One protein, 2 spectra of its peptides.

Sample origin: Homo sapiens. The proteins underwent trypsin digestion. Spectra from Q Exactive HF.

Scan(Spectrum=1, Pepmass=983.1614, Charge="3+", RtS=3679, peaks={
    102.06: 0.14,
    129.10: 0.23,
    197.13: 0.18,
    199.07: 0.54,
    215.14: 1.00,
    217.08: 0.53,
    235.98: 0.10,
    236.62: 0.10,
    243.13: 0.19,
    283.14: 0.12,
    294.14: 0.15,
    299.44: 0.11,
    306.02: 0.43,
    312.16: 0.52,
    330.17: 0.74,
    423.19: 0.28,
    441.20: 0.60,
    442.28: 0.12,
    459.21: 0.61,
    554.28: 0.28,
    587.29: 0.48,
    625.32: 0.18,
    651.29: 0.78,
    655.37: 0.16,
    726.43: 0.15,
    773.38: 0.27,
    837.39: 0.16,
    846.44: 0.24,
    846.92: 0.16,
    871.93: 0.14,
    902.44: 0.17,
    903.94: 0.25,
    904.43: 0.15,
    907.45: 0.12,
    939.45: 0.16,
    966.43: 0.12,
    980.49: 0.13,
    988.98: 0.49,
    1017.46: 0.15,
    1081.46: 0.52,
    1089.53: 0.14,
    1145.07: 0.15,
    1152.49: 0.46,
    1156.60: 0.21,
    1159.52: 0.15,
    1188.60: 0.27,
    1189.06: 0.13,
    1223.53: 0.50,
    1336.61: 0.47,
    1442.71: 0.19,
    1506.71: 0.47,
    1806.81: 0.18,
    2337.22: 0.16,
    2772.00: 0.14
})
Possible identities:
1) ELSEIAQSIVAN[+0.9840]GKGILAADESVGTM[+15.9949]GNR | 0.95
What each peak is: 651.29 y6, 837.39 y8, 966.43 y9, 1081.46 y10, 1152.49 y11, 1223.53 y12, 1336.61 y13, 1506.71 y15, 846.44 y17^2+, 903.94 y18^2+, 939.45 y19^2+, 988.98 y20^2+, 1188.60 y24^2+, 243.13 b2, 330.17 b3, 459.21 b4, 587.29 y6-64, 902.44 y9-64, 1017.46 y10-64, 1442.71 y15-64, 907.45 y19-64^2+, 980.49 y20-17^2+, 1156.60 y24-64^2+, 312.16 b3-18, 441.20 b4-18, 554.28 b5-18, 625.32 b6-18, 2337.22 b24-17, 102.06 a1, 215.14 a2, 199.07 int. SE-18, 217.08 int. SE

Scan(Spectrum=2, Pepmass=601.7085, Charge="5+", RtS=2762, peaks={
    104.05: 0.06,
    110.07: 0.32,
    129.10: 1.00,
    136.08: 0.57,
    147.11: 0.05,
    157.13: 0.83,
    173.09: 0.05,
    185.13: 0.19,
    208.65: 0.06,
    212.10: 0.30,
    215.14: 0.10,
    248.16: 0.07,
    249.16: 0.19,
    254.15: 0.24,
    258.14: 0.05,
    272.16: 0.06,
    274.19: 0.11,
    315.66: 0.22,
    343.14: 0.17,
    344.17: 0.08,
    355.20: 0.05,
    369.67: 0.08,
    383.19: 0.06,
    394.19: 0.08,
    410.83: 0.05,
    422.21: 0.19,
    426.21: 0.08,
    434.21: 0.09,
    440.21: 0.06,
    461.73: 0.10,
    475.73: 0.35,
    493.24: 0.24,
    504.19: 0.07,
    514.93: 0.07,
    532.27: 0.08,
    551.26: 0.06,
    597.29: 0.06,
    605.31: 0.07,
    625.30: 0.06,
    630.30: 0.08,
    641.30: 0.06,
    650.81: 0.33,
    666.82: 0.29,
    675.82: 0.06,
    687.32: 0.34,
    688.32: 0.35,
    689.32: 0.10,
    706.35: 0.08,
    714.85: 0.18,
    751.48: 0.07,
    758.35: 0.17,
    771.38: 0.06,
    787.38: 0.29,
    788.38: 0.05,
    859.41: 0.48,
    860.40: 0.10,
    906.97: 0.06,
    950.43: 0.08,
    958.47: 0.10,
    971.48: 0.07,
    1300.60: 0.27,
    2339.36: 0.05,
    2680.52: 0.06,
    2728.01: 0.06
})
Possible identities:
1) ALNDHHVYLEGTLLKPNMVTAGHAC[+71.0371]TK | 0.90
What each peak is: 147.11 y1, 248.16 y2, 422.21 y3, 493.24 y4, 630.30 y5, 315.66 y5^2+, 687.32 y6, 344.17 y6^2+, 758.35 y7, 859.41 y8, 958.47 y9, 1300.60 y12, 650.81 y12^2+, 434.21 y12^3+, 714.85 y13^2+, 906.97 y17^2+, 971.48 y18^2+, 185.13 b2, 551.26 b5, 688.32 b6, 787.38 b7, 394.19 b7^2+, 950.43 b8, 475.73 b8^2+, 532.27 b9^2+, 625.30 b11^2+, 675.82 b12^2+, 129.10 y1-18, 706.35 y13-17^2+, 666.82 b12-18^2+, 157.13 a2, 212.10 int. PN, 215.14 int. TL, 254.15 int. GTL-18, 272.16 int. GTL, 343.14 int. PNM, 504.19 int. NDHH, 104.05 Imm-M, 110.07 Imm-H, 136.08 Imm-Y

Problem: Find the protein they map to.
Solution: Fructose-bisphosphate aldolase B (ALDOB, P05062).

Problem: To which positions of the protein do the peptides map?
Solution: ELSEIAQSIVANGKGILAADESVGTMGNR (15-43), ALNDHHVYLEGTLLKPNMVTAGHACTK (216-242).

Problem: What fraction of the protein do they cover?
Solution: 56 of 364 residues covered (15%).